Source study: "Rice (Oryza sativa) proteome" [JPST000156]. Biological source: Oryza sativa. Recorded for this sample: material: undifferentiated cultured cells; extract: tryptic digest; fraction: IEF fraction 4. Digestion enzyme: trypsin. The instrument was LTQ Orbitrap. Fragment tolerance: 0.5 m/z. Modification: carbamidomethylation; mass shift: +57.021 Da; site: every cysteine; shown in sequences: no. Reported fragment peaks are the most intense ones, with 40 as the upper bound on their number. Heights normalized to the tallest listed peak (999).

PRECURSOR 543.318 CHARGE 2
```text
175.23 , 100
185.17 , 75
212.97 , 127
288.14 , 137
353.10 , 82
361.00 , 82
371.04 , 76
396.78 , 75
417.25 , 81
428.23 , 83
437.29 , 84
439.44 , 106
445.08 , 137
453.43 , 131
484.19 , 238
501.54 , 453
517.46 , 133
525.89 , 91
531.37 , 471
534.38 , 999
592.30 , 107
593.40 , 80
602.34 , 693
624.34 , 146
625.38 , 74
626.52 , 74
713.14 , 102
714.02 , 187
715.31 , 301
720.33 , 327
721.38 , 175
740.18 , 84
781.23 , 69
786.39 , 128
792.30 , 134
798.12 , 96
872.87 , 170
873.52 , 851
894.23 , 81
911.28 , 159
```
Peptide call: VLSALANEIR (99%)
Modified residues: none
Intensity explained: 60%
Cleavages seen: 8 of 9
Protein's organism: Oryza sativa
Precursor neutral mass: 1084.621 Da
Annotation:
175.23	y1
185.17	a2
212.97	b2
288.14	y2
353.10	b4-H2O
371.04	b4
417.25	y3
437.29	y8++
484.19	b5
531.37	y4
534.38	precursor-H2O++
602.34	y5
715.31	y6
781.23	b8-NH3
786.39	y7
873.52	y8
911.28	b9